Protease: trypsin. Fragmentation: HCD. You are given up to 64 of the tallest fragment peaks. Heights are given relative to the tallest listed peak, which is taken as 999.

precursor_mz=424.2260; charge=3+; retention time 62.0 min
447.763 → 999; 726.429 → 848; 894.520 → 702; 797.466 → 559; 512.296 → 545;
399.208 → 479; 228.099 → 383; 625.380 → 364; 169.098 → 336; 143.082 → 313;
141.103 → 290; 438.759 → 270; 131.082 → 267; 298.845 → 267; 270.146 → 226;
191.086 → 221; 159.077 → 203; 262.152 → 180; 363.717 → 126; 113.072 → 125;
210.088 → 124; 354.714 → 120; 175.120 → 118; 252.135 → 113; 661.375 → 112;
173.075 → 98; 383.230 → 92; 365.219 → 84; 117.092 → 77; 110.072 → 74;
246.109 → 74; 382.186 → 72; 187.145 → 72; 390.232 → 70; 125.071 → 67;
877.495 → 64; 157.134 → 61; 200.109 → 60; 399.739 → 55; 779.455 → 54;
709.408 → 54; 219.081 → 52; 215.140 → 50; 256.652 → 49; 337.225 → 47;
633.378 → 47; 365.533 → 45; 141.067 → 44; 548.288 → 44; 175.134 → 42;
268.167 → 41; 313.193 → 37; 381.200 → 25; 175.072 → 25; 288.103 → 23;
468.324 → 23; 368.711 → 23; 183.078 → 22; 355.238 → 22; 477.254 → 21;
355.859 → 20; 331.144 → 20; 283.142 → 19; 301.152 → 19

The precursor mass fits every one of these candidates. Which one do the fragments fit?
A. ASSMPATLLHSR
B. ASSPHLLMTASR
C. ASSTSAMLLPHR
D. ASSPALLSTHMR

Answer: A
Match counts for b and y ions: 15 for A, 5 for B, 3 for C and 3 for D.

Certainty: 99%
Interpreted peaks:
- 110.072: H immonium
- 131.082: a2
- 141.067: b2-H2O
- 141.103: PA-CO internal
- 159.077: b2
- 169.098: PA internal
- 175.072: SS internal
- 175.120: y1
- 187.145: TL-CO internal
- 191.086: SM-CO internal
- 200.109: y3++
- 215.140: TL internal
- 219.081: SM internal
- 228.099: b3-H2O
- 246.109: b3
- 252.135: PAT-H2O internal
- 256.652: y4++
- 262.152: y2
- 270.146: PAT internal
- 313.193: y5++
- 354.714: y6-H2O++
- 363.717: y6++
- 381.200: y3-H2O
- 382.186: y3-NH3
- 383.230: PATL internal
- 390.232: y7-H2O++
- 399.208: y3
- 438.759: y8-H2O++
- 447.763: y8++
- 512.296: y4
- 548.288: y10-NH3++
- 625.380: y5
- 633.378: PATLLH internal
- 709.408: y6-NH3
- 726.429: y6
- 779.455: y7-H2O
- 797.466: y7
- 877.495: y8-NH3
- 894.520: y8